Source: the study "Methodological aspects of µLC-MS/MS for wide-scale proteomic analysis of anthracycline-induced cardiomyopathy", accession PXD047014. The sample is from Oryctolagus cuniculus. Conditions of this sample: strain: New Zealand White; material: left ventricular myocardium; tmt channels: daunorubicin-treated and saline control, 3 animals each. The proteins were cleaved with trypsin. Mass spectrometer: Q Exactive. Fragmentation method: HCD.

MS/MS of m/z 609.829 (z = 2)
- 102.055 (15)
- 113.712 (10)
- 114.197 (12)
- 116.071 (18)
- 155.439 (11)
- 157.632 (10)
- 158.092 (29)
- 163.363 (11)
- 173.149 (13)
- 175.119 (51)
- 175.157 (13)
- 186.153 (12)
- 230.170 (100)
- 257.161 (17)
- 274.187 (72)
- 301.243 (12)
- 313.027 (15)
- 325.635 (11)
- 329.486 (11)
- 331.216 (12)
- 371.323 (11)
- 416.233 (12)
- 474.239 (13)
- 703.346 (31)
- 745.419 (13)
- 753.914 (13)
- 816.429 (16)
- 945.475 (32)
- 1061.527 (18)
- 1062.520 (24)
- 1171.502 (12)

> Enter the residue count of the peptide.
It contains 9 residues.

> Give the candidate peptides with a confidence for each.
(+229.16)-EDTAGLEVR - firm, 98%

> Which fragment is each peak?
102.055 -> E immonium | 158.092 -> y1-NH3 | 175.119 -> y1 | 230.170 -> cleaved tag | 257.161 -> y2-NH3 | 274.187 -> y2 | 331.216 -> a1 | 474.239 -> b2 | 703.346 -> b5 | 745.419 -> y7 | 816.429 -> b6 | 945.475 -> b7

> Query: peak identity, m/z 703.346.
The annotation at m/z 703.346 is b5, which stands for the first 5 residues (EDTAG), charge 1+.

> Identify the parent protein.
Alpha-1-B glycoprotein (A1BG, G1SYM4), residues 362 to 370.

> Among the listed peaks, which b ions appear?
b2, b5, b6 and b7.